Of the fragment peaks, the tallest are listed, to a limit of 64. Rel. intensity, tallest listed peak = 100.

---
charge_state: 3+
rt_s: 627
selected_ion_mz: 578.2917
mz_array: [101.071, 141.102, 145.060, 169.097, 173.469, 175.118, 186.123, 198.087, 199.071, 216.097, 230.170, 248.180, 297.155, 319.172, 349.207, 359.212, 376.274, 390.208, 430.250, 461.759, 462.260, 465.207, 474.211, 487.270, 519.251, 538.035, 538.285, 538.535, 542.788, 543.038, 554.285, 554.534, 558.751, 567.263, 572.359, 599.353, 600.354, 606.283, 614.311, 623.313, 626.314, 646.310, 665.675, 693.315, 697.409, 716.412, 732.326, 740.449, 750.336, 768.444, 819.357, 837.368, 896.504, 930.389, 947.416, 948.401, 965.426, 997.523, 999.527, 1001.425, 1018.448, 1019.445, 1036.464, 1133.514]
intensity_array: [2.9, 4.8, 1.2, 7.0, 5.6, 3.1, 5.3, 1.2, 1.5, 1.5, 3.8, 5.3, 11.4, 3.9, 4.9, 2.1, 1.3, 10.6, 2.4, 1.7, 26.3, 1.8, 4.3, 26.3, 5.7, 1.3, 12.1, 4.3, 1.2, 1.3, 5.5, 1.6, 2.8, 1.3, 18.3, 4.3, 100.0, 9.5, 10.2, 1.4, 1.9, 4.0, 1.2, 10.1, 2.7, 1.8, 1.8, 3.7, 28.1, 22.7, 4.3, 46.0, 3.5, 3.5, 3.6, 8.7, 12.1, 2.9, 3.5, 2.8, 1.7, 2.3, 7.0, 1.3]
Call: (tmt)-EAGLPAQSGSSEAGSR
P(correct): 0.99
PTMs: a TMT 6/10/11-plex tag on the N-terminus
Precursor mass error: -3.3 ppm
Share of listed intensity explained: 76%
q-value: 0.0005
Observed mass: 1731.853 Da
Marked peaks:
- 101.071: imm Q
- 141.102: int(PA-CO)
- 145.060: int(SG)
- 169.097: int(PA)
- 175.118: y1
- 198.087: int(QS-H2O)
- 216.097: int(QS)
- 230.170: tag ion
- 297.155: int(PAQ)
- 319.172: y3
- 359.212: b1
- 390.208: y4
- 430.250: b2
- 474.211: y10-H2O 2+
- 487.270: b3
- 519.251: y5
- 558.751: y12-NH3 2+
- 567.263: y12 2+
- 572.359: a4
- 600.354: b4
- 606.283: y6
- 693.315: y7
- 697.409: b5
- 732.326: y8-H2O
- 740.449: a6
- 750.336: y8
- 768.444: b6
- 819.357: y9-H2O
- 837.368: y9
- 896.504: b7
- 947.416: y10-H2O
- 948.401: y10-NH3
- 965.426: y10
- 1018.448: y11-H2O
- 1019.445: y11-NH3
- 1036.464: y11
- 1133.514: y12

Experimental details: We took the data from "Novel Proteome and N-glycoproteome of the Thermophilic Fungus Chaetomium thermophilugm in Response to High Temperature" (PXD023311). Biological source: Thermochaetoides thermophila. Conditions of this sample: strain: CGMCC 3.17990; material: mycelium; medium: CCM medium; time: 3 days growth; temperature: 30, 50 and 55 °C mixed in one TMT set; fraction: 5. Protein digestion was performed with trypsin. Instrument: Q Exactive Plus, HCD.